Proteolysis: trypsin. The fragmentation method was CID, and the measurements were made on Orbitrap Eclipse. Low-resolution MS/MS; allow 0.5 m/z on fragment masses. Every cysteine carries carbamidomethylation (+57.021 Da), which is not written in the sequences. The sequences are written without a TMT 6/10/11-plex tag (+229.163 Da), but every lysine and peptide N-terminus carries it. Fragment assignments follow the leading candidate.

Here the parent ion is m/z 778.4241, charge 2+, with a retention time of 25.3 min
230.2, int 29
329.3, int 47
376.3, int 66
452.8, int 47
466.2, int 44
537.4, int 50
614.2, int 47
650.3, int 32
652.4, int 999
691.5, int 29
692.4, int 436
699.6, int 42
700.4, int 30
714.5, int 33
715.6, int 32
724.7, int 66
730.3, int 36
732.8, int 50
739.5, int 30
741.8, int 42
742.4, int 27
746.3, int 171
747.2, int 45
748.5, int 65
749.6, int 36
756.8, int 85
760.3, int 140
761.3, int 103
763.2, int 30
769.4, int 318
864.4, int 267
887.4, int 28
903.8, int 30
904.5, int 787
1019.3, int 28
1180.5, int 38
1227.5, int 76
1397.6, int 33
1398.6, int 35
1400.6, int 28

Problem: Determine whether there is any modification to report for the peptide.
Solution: Nope.

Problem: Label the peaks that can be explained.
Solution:
376.3  y1+
692.4  y3+
904.5  y5+
452.8  y5++
1227.5  y8+
614.2  y8++
329.3  b1+
466.2  b2+
537.4  b3+
652.4  b4+
864.4  b6+
1180.5  b8+
887.4  y5-NH3+
769.4  p-H2O++

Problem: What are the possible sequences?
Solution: VHADPDCRK 99%

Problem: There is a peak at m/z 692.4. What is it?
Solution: m/z 692.4 is identified as y3+, representing the last 3 residues (CRK), charge 1+.

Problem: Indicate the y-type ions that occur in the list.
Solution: y1, y3, y5 and y8.

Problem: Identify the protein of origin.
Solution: PH and SEC7 domain-containing protein 1 (Psd, Q5DTT2), residues 767 to 775.